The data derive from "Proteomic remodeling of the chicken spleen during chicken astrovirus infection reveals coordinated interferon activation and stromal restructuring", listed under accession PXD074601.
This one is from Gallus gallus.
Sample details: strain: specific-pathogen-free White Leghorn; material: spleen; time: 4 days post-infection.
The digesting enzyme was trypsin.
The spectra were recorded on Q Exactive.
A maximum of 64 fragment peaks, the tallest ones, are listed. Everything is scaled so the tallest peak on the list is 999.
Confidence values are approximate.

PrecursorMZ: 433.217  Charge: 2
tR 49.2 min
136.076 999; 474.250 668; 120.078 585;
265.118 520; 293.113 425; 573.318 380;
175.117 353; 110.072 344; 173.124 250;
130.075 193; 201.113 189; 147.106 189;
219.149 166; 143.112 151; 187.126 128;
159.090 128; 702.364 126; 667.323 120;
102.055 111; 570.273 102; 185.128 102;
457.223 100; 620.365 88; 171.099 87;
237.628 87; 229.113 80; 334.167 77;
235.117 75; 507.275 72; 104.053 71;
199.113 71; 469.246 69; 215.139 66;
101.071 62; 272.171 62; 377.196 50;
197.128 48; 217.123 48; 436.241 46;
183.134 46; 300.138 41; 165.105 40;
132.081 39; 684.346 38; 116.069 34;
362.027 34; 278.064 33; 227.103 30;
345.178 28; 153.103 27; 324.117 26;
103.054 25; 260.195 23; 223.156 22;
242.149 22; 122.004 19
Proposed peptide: YEVPMAR
Posterior probability: 0.99
Next best: none found
Share of listed intensity explained: 51%; Source protein: Platelet endothelial cell adhesion molecule (PECAM1, A0A8V1AN16); Position in protein: 84-90; Taxon: Gallus gallus; Order taken from the database: M5-A6
Marked peaks: 136.076 imm Y, 474.250 y4, 265.118 a2, 293.113 b2, 573.318 y5, 175.117 y1, 702.364 y6, 102.055 imm E, 457.223 y4-NH3, 237.628 y4(2+), 229.113 y4-NH3(2+), 104.053 imm M, 377.196 y3, 197.128 int VP, 300.138 int PMA, 684.346 y6-H2O